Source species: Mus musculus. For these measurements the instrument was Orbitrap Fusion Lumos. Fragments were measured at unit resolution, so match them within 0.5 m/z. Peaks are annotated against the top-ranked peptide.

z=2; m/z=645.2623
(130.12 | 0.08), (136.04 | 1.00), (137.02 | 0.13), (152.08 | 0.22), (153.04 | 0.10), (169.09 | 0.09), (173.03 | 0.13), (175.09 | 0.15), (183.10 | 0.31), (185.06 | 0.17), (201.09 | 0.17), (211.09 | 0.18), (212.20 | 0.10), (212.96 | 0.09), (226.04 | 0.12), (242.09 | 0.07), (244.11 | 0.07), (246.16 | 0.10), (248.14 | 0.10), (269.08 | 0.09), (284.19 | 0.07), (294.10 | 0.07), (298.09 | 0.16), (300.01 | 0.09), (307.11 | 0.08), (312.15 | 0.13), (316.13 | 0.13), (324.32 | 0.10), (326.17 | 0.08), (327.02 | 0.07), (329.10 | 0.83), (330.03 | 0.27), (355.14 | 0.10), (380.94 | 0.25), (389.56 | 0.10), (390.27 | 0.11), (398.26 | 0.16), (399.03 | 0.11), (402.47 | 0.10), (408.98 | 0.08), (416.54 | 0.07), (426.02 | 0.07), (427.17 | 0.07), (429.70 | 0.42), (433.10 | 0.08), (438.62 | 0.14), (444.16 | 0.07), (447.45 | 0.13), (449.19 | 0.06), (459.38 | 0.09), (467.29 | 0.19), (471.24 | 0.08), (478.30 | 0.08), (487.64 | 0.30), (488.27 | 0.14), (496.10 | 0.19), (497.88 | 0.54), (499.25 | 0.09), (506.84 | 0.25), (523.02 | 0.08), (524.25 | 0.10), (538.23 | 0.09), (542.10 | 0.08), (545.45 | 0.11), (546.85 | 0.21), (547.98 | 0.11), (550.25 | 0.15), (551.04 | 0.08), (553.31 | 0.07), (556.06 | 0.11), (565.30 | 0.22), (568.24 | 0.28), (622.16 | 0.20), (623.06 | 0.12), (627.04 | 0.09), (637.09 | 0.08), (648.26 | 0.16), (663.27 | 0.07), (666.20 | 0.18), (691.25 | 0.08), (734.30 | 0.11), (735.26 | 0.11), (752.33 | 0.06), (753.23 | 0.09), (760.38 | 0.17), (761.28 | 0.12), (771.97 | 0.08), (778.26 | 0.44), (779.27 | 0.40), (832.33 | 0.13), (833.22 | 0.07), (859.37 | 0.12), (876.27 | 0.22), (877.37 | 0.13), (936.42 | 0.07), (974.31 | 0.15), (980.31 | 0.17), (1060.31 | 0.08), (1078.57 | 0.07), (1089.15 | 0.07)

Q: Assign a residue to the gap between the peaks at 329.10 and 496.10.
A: Taking the difference yields 167.00, in agreement with serine (S) with phosphorylation, residue mass 167.00.

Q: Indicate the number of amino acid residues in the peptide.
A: Its length is 11 residues.

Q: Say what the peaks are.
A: 329.10 (y3); 183.10 (b2-H2O); 487.64 (y8++); 565.30 (y5-H3PO4); 876.27 (y8-H3PO4); 496.10 (y4); 666.20 (y6-H3PO4); 201.09 (b2); 398.26 (y4-H3PO4); 298.09 (b3-H2O); 175.09 (y1); 974.31 (y8); 173.03 (a2); 316.13 (b3); 1078.57 (y10-H3PO4); 1089.15 (y9); 663.27 (y5)

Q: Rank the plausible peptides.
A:
1. ISDPLTS(+79.97)S(+79.97)PGR (confidence 95%)

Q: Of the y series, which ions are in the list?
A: y1, y3, y4, y5, y8 and y9.